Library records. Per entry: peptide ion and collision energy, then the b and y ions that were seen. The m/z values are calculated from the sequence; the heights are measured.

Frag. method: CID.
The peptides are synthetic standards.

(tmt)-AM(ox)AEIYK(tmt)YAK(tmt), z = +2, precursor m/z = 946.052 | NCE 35
301.207 18 b1
376.276 57 y1
447.313 41 y2
448.243 22 b2
519.280 9 b3
565.852 10 y5^2
610.376 94 y3
622.394 42 y6^2
641.367 8 b7^2
648.322 46 b4
686.916 16 y7^2
722.434 41 y8^2
758.418 44 b9^2
761.406 34 b5
795.952 23 y9^2
924.470 38 b6
967.634 59 y4
1130.697 100 y5
1243.781 69 y6
1281.728 35 b7
1372.824 33 y7
1443.861 26 y8
1444.791 41 b8
1515.828 31 b9
1590.897 16 y9

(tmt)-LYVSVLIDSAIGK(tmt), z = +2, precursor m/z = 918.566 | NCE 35
343.254 25 b1
376.276 12 y1
433.297 36 y2
506.318 52 b2
546.381 20 y3
572.861 3 y9^2
605.386 43 b3
617.418 9 y4
665.911 1 y11^2
692.418 60 b4
704.450 100 y5
791.486 52 b5
819.477 44 y6
932.561 32 y7
1017.655 24 b7
1045.646 72 y8
1132.682 70 b8
1144.714 28 y9
1219.714 6 b9
1231.746 53 y10
1290.751 10 b10
1330.814 26 y11
1403.835 14 b11
1460.856 5 b12
1493.878 26 y12

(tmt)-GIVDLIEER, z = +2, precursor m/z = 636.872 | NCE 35
287.192 10 b1
304.162 41 y2
400.276 10 b2
433.204 2 y3
499.344 8 b3
546.288 2 y4
614.371 100 b4
659.372 81 y5
727.455 24 b5
774.399 6 y6
840.539 25 b6
873.468 10 y7
969.582 58 b7
986.552 3 y8
1098.624 18 b8

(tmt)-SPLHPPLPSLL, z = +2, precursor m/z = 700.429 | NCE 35
245.186 1 y2
317.202 5 b1
381.229 4 b5^2
429.271 13 y4
429.755 3 b6^2
486.297 31 b7^2
527.339 10 b3
534.824 3 b8^2
542.355 3 y5
578.340 17 b9^2
634.882 29 b10^2
639.408 3 y6
664.398 100 b4
736.460 93 y7
761.451 3 b5
873.519 3 y8
971.588 19 b7
986.603 1 y9
1083.656 4 y10

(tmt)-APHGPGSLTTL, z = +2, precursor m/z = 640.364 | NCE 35
233.150 1 y2
301.207 17 b1
345.200 4 b5^2
373.711 10 b6^2
398.260 3 b2
417.227 20 b7^2
441.738 1 y9^2
447.281 4 y4
473.769 43 b8^2
490.264 4 y10^2
524.293 57 b9^2
534.313 9 y5
535.319 93 b3
574.817 100 b10^2
591.335 13 y6
592.340 70 b4
688.388 20 y7
689.393 7 b5
745.409 49 y8
746.415 20 b6
833.447 7 b7
882.468 9 y9
946.531 9 b8
979.521 19 y10
1047.578 1 b9

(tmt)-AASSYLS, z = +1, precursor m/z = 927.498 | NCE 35
301.207 6 b1
372.244 8 b2
459.276 11 b3
546.308 22 b4
709.372 65 b5
822.456 100 b6